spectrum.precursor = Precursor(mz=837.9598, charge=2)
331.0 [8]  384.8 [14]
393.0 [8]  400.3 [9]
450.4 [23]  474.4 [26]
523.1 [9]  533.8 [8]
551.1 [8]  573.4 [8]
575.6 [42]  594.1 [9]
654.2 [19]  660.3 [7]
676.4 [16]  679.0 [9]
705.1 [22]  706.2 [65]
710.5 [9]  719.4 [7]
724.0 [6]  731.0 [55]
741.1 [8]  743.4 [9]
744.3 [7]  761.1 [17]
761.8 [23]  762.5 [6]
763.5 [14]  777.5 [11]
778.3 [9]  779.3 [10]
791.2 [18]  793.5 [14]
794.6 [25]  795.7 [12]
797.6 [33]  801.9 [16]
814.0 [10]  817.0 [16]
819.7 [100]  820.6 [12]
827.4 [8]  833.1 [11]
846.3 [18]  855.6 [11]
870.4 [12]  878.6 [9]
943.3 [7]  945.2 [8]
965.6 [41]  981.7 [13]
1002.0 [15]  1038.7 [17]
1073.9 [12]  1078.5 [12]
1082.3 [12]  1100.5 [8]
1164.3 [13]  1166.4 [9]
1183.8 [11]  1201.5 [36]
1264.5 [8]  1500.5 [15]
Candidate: TLPVWISTTTTPTTR
Conf.: very high, 99%
PTMs: none | Molecular formula: C75H123N19O24 | Theoretical neutral mass: 1673.8988 Da | Precursor error: +3.7 ppm | Bond coverage: 9 of 14 | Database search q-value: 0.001 | Protein's organism: Homo sapiens | Precursor neutral mass: 1673.905 Da | Residues whose order the peaks leave open: T1-L2, P3-V4, P12-R15
Ion assignments: 474.4 y4; 575.6 y5; 676.4 y6; 777.5 y7; 878.6 y8; 965.6 y9; 1078.5 y10; 1264.5 y11; 731.0 y13 2+; 710.5 b6; 797.6 b7; 1100.5 b10; 1201.5 b11; 981.7 b9-H2O; 1183.8 b11-H2O

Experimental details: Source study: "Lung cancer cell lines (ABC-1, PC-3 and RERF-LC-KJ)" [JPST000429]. Sample species: Homo sapiens. The sample: strain: RERF-LC-KJ; material: cells; health: lung adenocarcinoma. The protease here was trypsin. Acquisition: CID on LTQ Orbitrap. Fragment tolerance: 0.5 m/z.